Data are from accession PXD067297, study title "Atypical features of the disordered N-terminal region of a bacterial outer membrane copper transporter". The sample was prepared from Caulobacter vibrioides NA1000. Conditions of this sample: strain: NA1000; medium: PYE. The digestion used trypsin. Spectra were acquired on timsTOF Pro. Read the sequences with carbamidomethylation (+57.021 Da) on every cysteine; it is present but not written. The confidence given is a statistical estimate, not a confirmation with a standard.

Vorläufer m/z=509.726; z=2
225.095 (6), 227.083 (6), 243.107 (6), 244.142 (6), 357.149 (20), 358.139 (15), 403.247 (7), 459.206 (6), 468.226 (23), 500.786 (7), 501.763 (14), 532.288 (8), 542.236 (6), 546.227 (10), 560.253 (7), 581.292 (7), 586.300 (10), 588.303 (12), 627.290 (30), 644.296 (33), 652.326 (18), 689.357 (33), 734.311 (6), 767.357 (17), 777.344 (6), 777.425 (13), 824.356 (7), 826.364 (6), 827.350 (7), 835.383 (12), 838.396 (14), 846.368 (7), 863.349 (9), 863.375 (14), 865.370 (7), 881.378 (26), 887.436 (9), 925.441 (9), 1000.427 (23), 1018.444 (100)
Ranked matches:
* HGYTSVMSH [0.99]
Modifications: none; Share of listed intensity explained: 20%; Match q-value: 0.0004; Protein: Enolase (eno, B8GW68); Location: 357-365; Precursor neutral mass: 1017.437 Da; Specificity: one end was not made by the enzyme; Residues the ladder does not order: Y3-T4, V6-M7
Annotated peaks:
- 225.095: y2-H2O
- 243.107: y2
- 459.206: b4
- 542.236: y5-H2O
- 546.227: b5
- 560.253: y5
- 627.290: b6-H2O
- 824.356: y7
- 863.375: b8
- 881.378: y8